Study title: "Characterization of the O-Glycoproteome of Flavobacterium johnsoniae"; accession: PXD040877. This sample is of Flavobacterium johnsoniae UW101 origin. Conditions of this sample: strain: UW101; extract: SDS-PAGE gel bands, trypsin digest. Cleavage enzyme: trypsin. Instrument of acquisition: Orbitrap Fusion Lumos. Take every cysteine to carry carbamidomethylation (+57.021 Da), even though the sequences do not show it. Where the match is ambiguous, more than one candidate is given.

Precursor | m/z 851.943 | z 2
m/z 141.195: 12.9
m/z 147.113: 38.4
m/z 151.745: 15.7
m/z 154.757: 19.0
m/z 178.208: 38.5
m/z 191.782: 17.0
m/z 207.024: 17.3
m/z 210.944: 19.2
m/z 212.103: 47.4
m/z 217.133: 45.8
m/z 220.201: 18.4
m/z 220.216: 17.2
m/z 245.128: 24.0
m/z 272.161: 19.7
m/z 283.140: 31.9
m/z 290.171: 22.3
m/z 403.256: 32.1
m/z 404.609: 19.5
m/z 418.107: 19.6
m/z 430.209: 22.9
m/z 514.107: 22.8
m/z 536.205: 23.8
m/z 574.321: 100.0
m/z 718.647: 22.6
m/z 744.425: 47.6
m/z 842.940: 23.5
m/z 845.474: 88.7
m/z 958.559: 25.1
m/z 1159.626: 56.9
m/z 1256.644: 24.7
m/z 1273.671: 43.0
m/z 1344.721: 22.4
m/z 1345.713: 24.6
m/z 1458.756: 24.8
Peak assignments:
- y5+, 574.321
- y8+, 845.474
- y11+, 1159.626
- y7+, 744.425
- internal PN, 212.103
- a2+, 217.133
- y12+, 1273.671
- y1+, 147.113
- y3+, 403.256
- internal PNA, 283.140
- y9+, 958.559
- y14+, 1458.756
- y12-NH3+, 1256.644
- y13+ M+1, 1345.713
- b2+, 245.128
- parent-H2O++, 842.940
- b4+, 430.209
- y13+, 1344.721
- y2+, 290.171
- y2-H2O+, 272.161
Best hit: FPNANSNITGIGNLE[Methyl]K (confidence 90%)
Elemental formula: C74H119N21O25
Theoretical neutral mass: 1701.8686 Da
Bonds covered: 11 of 15
Source protein: YD repeat protein (Fjoh_2667, A5FDH9)
Species: Flavobacterium johnsoniae